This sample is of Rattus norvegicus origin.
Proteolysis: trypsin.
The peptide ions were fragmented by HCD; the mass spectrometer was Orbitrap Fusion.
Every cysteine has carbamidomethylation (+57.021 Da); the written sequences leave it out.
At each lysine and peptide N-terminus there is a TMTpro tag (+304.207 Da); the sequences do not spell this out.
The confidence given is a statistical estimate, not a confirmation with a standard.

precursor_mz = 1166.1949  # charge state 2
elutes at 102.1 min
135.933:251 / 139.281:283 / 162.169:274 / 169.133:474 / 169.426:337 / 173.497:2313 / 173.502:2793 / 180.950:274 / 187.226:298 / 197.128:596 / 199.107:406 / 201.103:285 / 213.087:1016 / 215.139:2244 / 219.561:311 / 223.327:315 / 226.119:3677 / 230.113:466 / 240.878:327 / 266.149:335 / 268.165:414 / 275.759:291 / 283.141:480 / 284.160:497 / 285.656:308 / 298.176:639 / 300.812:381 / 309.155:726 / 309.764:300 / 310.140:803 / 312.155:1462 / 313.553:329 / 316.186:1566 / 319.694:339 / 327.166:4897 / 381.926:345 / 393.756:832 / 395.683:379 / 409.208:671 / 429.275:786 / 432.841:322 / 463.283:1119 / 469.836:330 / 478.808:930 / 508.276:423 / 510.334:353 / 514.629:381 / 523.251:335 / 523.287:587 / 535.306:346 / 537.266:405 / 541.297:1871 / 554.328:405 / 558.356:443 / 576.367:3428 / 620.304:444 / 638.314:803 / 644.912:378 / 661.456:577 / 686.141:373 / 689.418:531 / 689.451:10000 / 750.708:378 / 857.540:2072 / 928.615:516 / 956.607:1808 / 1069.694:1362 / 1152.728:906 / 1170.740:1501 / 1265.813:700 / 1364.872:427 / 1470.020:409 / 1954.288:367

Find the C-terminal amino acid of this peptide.
V, valine.

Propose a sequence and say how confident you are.
GTLLPAVLTLPVPDVPQTPV 98%

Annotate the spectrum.
689.451	b4
327.166	internal PQT
226.119	internal PQ
576.367	b3
215.139	y2
857.540	b6
541.297	y5
956.607	b7
316.186	y3
1170.740	b9
312.155	internal VPD
1069.694	b8
463.283	b2
213.087	internal PD
1152.728	b9-H2O
638.314	internal PDVPQT
309.155	internal PQT-H2O
1265.813	b10-H2O
409.208	internal PVPD
298.176	y3-H2O
197.128	y2-H2O
523.287	y5-H2O
661.456	a4
928.615	a7
230.113	internal QT
558.356	b3-H2O
508.276	internal PVPDV
268.165	internal PAV
199.107	internal TP
537.266	internal PDVPQ

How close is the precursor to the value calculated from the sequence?
We calculate m/z 1166.1966, so the error is -1.4 ppm.

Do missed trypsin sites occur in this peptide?
No, none.

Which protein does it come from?
RCG31274 (Klhdc7a, A6ITN4), residues 754 to 773.

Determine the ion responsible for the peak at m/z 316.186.
At m/z 316.186: y3, corresponding to the last 3 residues (TPV), charge 1+.